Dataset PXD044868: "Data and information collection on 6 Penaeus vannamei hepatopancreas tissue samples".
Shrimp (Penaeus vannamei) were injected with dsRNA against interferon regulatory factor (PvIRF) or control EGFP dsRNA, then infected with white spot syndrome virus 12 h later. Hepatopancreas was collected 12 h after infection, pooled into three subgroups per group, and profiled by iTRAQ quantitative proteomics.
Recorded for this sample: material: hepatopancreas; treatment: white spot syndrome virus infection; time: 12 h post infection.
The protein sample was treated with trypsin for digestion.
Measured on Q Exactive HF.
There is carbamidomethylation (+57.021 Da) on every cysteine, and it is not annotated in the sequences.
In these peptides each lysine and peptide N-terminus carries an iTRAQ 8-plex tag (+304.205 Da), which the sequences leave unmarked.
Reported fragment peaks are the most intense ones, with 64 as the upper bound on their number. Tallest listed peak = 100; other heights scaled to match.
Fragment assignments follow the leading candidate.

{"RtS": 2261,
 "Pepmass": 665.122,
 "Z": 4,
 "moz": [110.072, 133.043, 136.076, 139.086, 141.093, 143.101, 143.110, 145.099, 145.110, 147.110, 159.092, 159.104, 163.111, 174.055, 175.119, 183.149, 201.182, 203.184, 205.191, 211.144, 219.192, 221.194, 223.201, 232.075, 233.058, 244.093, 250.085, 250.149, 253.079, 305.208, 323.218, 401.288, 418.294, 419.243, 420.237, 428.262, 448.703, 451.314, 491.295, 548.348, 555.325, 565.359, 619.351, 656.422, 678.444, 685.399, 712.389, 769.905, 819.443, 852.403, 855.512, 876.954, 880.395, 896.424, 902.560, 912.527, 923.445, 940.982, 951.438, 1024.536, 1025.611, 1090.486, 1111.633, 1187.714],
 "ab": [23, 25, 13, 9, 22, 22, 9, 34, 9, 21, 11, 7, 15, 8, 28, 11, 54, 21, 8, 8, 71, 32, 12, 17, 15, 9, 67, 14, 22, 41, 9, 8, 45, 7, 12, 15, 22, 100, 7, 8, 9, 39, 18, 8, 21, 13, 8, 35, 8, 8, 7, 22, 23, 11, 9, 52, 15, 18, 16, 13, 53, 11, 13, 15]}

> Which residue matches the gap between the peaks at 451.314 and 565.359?
The residue mass of asparagine (N) is 114.043, which matches the gap of 114.045.

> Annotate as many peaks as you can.
y1 = 451.31; y2 = 565.36; b7 2+ = 769.91; b9 2+ = 876.95; y3 = 678.44; b10 2+ = 940.98; b5 2+ = 619.35; b1 = 420.24; imm(W) = 159.09; b4 2+ = 555.33; b6 2+ = 712.39; b8 2+ = 819.44; b3 2+ = 491.30

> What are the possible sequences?
DKEQQWDVDQVINK
Est. probability: 99%
Competing matches: nothing close

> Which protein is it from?
Putative 60 kDa SS-A/Ro ribonucleoprotein-like (C7M84_020552, A0A3R7NLU7), residues 34 to 47.

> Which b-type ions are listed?
b1, b3, b4, b5, b6, b7, b8, b9 and b10.

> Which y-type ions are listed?
y1, y2 and y3.

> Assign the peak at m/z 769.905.
The annotation at m/z 769.905 is b7 2+, which stands for the first 7 residues (DKEQQWD), charge 2+.